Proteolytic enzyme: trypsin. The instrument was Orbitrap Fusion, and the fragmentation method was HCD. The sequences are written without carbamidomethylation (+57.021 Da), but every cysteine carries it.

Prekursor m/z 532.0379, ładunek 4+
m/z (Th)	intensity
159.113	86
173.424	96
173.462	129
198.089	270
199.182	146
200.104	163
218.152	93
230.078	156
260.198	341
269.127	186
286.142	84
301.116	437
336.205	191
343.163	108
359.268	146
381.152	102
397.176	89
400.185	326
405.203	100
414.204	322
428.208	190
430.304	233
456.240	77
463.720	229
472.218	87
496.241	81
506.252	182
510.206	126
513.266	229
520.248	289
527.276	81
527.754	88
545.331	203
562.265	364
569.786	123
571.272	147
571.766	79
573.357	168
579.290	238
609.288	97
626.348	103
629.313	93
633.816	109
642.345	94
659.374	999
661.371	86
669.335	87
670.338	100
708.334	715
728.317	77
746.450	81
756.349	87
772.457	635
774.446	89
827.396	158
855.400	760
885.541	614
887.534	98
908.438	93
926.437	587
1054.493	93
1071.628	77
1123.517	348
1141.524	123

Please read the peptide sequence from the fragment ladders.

For the precursor at m/z 532.0379 in charge state 4+, the neutral mass is 2124.122 Da.

From a start of water plus a proton (19.018), the y ions read from the C-terminal end:
y2 260.198: +241.180 = a gap consistent with K + L/I
y3 359.268: +99.070 = V
y4 430.304: +71.036 = A
y5 545.331: +115.027 = D
y6 659.374: +114.043 = N
y7 772.457: +113.083 = L/I
y8 885.541: +113.084 = L/I
y ion 1071.628: +186.087 = a gap consistent with W, or S + V
Gap from the last y ion to MH+: 1053.50 = an unresolved gap

b series read N-terminus first; origin at a proton (1.007):
b ion 336.205: +335.198 = an unresolved gap
b ion 579.290: +243.085 = a gap consistent with D + Q, or E + N, or G + W
b ion 708.334: +129.044 = E
b ion 855.400: +147.066 = F
b ion 926.437: +71.037 = A
b ion 1054.493: +128.056 = Q
b ion 1141.524: +87.031 = S

Given the precursor mass, the b ion at 1141.524 and the y ion at 885.541 break bonds that are 99.07 apart: V

What the steps support is [gap 335.198][gap 243.085]EFAQSVLLNDAV[gap 241.180]; they leave the rest open. Read L as L or I.

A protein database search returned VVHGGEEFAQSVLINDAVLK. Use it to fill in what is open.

Gap 335.198 -> VVH (335.196)
Gap 243.085 -> GGE (243.086)
Gap 241.180 -> LK (241.179)
The peptide's calculated mass is 2124.122 Da.

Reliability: 0.99
Fragment matches:
m/z 200.104: AQ internal
m/z 230.078: ND internal
m/z 260.198: y2
m/z 286.142: DAV internal
m/z 301.116: NDA internal
m/z 336.205: b3
m/z 343.163: IND internal
m/z 359.268: y3
m/z 381.152: HGGE internal
m/z 400.185: NDAV internal
m/z 428.208: b8^2+
m/z 430.304: y4
m/z 463.720: b9^2+
m/z 527.754: b10^2+
m/z 545.331: y5
m/z 562.265: b11-H2O^2+
m/z 571.272: b11^2+
m/z 579.290: b6
m/z 642.345: y6-NH3
m/z 659.374: y6
m/z 708.334: b7
m/z 772.457: y7
m/z 855.400: b8
m/z 885.541: y8
m/z 908.438: b9-H2O
m/z 926.437: b9
m/z 1054.493: b10
m/z 1071.628: y10
m/z 1123.517: b11-H2O
m/z 1141.524: b11